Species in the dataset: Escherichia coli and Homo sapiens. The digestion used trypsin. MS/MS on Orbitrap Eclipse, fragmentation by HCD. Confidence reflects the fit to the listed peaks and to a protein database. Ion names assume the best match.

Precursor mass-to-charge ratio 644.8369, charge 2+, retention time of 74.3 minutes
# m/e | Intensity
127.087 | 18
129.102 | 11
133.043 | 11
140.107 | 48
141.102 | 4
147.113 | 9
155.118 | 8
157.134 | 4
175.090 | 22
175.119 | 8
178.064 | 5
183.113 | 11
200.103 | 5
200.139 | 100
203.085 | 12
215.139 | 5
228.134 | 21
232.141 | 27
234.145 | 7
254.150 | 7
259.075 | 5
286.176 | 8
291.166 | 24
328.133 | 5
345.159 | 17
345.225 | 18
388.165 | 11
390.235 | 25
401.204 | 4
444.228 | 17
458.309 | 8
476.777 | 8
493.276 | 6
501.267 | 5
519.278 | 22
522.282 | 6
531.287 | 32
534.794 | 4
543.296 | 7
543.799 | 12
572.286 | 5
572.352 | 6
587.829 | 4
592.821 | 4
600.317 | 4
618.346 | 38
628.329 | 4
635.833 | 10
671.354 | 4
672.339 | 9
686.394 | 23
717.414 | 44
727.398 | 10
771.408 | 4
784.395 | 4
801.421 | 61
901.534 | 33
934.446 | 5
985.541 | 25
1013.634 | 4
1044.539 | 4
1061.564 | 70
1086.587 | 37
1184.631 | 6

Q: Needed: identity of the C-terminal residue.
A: Arginine (R)

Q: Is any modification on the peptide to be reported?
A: Reportable modification: yes; propionylation on K4.

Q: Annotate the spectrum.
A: 175.119 y1 +R, 232.141 y2 +G, 345.225 y3 +L, 458.309 y4 +L, 572.352 y5 +N, 686.394 y6 +N, 801.421 y7 +D, 985.541 y8 +K[+56.0262], 493.276 y8^2, 1086.587 y9 +T, 543.799 y9^2, 203.085 b2 +AM, 784.395 y7-NH3, 534.794 y9-H2O^2, 600.317 y10-H2O^2, 175.090 a2, 635.833 parent-H2O^2, 401.204 int(TK[+56.0262]D)

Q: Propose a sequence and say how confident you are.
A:
1. AMTK[+56.0262]DNNLLGR (0.90)

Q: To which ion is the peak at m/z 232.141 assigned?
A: The annotation at m/z 232.141 is y2, which stands for the last 2 residues (GR), charge 1+.

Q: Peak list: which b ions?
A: b2.